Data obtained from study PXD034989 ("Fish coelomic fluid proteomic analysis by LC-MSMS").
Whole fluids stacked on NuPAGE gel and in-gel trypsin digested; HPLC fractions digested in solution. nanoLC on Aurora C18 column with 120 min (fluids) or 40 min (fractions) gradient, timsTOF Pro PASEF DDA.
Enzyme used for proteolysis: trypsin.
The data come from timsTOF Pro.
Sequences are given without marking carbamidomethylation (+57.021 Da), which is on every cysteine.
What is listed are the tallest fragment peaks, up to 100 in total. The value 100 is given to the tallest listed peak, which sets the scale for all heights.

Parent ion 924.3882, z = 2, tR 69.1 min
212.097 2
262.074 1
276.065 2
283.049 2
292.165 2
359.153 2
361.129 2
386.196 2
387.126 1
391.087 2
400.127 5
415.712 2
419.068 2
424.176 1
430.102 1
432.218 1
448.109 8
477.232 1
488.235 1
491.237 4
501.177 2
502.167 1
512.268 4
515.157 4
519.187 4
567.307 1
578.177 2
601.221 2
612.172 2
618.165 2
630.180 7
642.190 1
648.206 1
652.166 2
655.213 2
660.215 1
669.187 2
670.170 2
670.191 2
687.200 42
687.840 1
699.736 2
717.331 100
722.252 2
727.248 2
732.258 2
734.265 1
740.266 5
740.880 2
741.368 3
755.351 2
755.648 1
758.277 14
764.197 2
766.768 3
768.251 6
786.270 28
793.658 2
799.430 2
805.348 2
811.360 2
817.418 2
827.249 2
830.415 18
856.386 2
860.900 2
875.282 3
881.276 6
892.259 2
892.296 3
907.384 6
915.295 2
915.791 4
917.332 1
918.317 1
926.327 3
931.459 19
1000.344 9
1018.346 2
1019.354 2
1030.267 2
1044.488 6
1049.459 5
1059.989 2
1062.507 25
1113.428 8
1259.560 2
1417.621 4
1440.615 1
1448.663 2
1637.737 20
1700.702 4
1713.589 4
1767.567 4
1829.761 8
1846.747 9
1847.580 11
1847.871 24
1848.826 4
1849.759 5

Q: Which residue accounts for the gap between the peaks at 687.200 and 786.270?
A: Spacing 99.070 -> valine (V), residue mass 99.068.

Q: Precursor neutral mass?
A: First m/z − 1.00728, then × 2: 1846.762 Da.

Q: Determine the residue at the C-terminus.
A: R = arginine.

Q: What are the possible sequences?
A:
- (-17.03)-QQCDDGVMTLPECVGR (99%)

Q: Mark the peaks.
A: 491.237 y4; 717.331 y6; 830.415 y7; 931.459 y8; 1062.507 y9; 400.127 b3; 515.157 b4; 630.180 b5; 687.200 b6; 786.270 b7; 1018.346 b9; 1044.488 y9-H2O; 612.172 b5-H2O; 669.187 b6-H2O; 670.170 b6-NH3; 768.251 b7-H2O; 1000.344 b9-H2O; 1113.428 b10-H2O; 758.277 a7; 276.065 internal CD; 391.087 internal CDD; 448.109 internal CDDG; 1019.354 b9 M+1

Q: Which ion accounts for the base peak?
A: That peak, m/z 717.331, is y6: the last 6 residues (PECVGR), charge 1+.

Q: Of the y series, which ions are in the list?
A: y4, y6, y7, y8 and y9.

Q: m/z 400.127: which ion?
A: At m/z 400.127 the ion is b3, which denotes the first 3 residues (QQC), charge 1+.